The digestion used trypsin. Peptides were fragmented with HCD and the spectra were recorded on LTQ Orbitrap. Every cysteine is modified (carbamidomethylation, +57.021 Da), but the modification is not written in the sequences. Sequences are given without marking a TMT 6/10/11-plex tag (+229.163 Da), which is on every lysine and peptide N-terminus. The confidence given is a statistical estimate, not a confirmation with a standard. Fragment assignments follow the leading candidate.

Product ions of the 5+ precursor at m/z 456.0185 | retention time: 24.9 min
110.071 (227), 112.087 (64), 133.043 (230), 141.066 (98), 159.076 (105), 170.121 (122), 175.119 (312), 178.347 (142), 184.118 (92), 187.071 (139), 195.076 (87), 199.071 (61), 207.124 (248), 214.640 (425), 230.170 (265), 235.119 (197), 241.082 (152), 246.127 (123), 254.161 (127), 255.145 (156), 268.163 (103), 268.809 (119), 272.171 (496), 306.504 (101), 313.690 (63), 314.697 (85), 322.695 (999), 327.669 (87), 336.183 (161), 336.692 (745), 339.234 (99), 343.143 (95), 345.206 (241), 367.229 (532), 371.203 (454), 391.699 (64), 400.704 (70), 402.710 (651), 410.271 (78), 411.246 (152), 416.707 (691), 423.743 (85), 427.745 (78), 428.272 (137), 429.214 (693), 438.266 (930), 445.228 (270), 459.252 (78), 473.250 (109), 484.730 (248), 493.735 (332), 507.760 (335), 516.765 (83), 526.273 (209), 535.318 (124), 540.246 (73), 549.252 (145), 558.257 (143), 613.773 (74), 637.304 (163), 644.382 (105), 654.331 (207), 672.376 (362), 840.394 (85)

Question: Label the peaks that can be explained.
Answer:
- 175.119: y_1 +R
- 272.171: y_2 +P
- 428.272: y_3 +R
- 214.640: y_3++
- 336.183: y_5++ +QD
- 400.704: y_6++ +E
- 429.214: y_7++ +G
- 493.735: y_8++ +E
- 558.257: y_9++ +E
- 367.229: b_1 +H
- 184.118: b_1++
- 438.266: b_2 +A
- 535.318: b_3 +P
- 268.163: b_3++
- 672.376: b_4 +H
- 336.692: b_4++
- 416.707: b_5++ +C
- 473.250: b_6++ +L
- 516.765: b_7++ +S
- 254.161: y_2-H2O
- 255.145: y_2-NH3
- 411.246: y_3-NH3
- 526.273: y_4-NH3
- 654.331: y_5-NH3
- 327.669: y_5-NH3++
- 391.699: y_6-H2O++
- 840.394: y_7-NH3
- 484.730: y_8-H2O++
- 549.252: y_9-H2O++
- 613.773: y_10-H2O++
- 507.760: b_7-H2O++
- 339.234: a_1
- 410.271: a_2
- 644.382: a_4
- 159.076: EG-CO internal
- 187.071: EG internal
- 207.124: PH-CO internal
- 235.119: PH internal
- 110.071: H immonium
- 112.087: R-NH3 immonium
- 133.043: C(cam) immonium
- 230.170: cleaved tag

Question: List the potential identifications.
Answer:
1. HAPHCLSEEEGEQDRPR	almost certain